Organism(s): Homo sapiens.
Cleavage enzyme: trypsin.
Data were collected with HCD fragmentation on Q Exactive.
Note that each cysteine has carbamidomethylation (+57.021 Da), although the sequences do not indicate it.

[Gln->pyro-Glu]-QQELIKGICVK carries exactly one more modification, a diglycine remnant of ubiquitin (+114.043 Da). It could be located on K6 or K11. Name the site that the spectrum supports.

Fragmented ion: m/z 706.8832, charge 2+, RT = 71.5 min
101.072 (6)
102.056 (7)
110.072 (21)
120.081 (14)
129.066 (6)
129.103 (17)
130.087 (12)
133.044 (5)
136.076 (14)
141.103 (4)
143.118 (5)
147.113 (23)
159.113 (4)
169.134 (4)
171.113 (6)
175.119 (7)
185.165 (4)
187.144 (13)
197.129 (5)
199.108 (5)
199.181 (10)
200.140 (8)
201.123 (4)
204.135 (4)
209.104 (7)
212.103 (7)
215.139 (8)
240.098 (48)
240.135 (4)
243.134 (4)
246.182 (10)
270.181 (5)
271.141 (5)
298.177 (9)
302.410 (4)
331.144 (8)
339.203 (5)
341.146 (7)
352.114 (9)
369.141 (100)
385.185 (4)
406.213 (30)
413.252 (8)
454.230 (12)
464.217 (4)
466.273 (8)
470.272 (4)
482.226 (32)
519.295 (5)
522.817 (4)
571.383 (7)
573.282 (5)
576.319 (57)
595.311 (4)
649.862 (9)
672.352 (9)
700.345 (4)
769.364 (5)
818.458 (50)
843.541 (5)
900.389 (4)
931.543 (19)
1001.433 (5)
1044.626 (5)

K6 carries the modification: [Gln->pyro-Glu]-QQELIK[GG]GICVK. Evidence: y1 at 147.113, y3 at 406.213 and y5 at 576.319. Fits K6. Does not fit K11.

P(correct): 0.99
What each peak is: 147.11 y1 | 246.18 y2 | 406.21 y3 | 519.30 y4 | 576.32 y5 | 818.46 y6 | 931.54 y7 | 466.27 y7^2 | 1044.63 y8 | 522.82 y8^2 | 240.10 b2 | 369.14 b3 | 482.23 b4 | 595.31 b5 | 129.10 y1-18 | 130.09 y1-17 | 352.11 b3-17 | 464.22 b4-18 | 212.10 a2 | 341.15 a3 | 454.23 a4 | 143.12 internal GI-28 | 171.11 internal GI | 215.14 internal EL-28 | 243.13 internal EL | 331.14 internal GIC | 413.25 internal IK[GG]G | 573.28 internal K[GG]GIC | 101.07 imm. Q | 102.06 imm. E | 133.04 imm. C(cam)